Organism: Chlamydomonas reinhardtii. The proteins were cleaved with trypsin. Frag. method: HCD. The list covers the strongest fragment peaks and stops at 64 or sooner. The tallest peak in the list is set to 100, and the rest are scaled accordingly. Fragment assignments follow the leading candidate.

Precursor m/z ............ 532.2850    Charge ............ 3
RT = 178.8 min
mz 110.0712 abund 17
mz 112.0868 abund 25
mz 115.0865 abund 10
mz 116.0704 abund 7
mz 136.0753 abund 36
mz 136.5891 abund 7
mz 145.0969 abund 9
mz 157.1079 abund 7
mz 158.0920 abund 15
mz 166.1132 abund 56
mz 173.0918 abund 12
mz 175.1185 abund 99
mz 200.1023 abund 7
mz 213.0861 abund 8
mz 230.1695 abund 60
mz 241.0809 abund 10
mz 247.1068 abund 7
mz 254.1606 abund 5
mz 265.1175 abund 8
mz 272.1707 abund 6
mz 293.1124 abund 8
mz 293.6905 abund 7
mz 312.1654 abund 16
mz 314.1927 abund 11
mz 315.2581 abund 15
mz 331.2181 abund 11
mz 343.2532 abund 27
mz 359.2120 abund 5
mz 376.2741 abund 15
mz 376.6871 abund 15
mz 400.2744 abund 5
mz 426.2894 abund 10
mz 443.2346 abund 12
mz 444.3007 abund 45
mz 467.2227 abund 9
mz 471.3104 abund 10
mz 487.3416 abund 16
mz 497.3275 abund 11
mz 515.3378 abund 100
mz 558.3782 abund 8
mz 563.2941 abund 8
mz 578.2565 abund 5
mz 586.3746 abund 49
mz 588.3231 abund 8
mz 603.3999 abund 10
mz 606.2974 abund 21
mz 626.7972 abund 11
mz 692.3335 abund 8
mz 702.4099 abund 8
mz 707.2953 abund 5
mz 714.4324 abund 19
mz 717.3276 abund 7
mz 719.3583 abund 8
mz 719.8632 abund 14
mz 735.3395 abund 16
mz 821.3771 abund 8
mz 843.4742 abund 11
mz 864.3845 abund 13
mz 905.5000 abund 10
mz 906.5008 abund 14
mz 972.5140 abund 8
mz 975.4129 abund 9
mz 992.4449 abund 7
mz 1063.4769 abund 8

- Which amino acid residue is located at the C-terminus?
  R, that is, arginine.

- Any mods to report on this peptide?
  Yes. Modification list: a TMT 6/10/11-plex tag on the N-terminus.

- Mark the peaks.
  y1+ 175.1185
y2+ 331.2181
y2++ 166.1132
y4++ 312.1654
y5++ 376.6871
y10++ 626.7972
b1+ 343.2532
b2+ 444.3007
b3+ 515.3378
b4+ 586.3746
b5+ 714.4324
b6+ 843.4742
b7+ 972.5140
y1-H2O+ 157.1079
y1-NH3+ 158.0920
y2-NH3+ 314.1927
y3-NH3+ 443.2346
y4-NH3+ 606.2974
y5-NH3+ 735.3395
y6-NH3+ 864.3845
y7-NH3+ 992.4449
y8-NH3+ 1063.4769
b2-H2O+ 426.2894
b3-H2O+ 497.3275
a1+ 315.2581
a3+ 487.3416
a4+ 558.3782
int TA-CO 145.0969
int TA 173.0918
int AQ 200.1023
int EY-CO 265.1175
int EY 293.1124
int EYER 578.2565
immonium R-NH3 112.0868
immonium Y 136.0753
whole tag 230.1695

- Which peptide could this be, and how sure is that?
  #1 [TMT6plex]-LTAAQEEYERR, probability 99%

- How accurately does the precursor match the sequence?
  The error is +1.1 ppm, given a calculated m/z of 532.2844.

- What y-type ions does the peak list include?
  y1, y2, y4, y5 and y10.

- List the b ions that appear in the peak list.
  b1, b2, b3, b4, b5, b6 and b7.

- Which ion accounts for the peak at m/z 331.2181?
  That's y2+ at m/z 331.2181, in other words the last 2 residues (RR), charge 1+.